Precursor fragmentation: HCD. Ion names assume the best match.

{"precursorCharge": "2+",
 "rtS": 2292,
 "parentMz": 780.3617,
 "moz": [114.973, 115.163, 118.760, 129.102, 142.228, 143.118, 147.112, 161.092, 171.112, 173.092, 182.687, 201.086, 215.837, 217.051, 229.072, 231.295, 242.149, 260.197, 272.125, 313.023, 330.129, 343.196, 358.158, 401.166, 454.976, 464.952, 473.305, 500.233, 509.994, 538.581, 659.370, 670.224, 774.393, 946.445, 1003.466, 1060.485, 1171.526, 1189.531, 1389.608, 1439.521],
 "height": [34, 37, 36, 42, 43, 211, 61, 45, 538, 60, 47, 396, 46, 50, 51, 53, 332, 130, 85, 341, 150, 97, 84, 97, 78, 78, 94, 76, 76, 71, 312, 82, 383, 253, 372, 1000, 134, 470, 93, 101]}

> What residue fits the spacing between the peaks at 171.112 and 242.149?
The gap equals 71.037 and corresponds to alanine (A), which has a residue mass of 71.037.

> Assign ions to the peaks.
y1 +K = 147.112 | y2 +L = 260.197 | y4 +NV = 473.305 | y6 +GE = 659.370 | y7 +N(+0.98) = 774.393 | y9 +GD = 946.445 | y10 +G = 1003.466 | y11 +G = 1060.485 | y12 +E = 1189.531 | y14 +AE = 1389.608 | b2 +VA = 171.112 | b3 +A = 242.149 | b5 +EE = 500.233 | y1-H2O = 129.102 | y12-H2O = 1171.526 | a2 = 143.118 | int(AE-CO) = 173.092 | int(AE) = 201.086 | int(AAE) = 272.125 | int(AEE) = 330.129 | int(AAEE) = 401.166

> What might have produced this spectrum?
VAAEEGGGDN(+0.98)GENVLK [very high, 99%]

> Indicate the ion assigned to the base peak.
The m/z 1060.485 peak is y11, meaning the last 11 residues (GGGDNGENVLK), charge 1+.

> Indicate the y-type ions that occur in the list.
y1, y2, y4, y6, y7, y9, y10, y11, y12 and y14.

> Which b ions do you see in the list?
b2, b3 and b5.

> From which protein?
Serine/threonine-protein kinase ULK4 (ULK4, Q96C45), residues 157 to 172.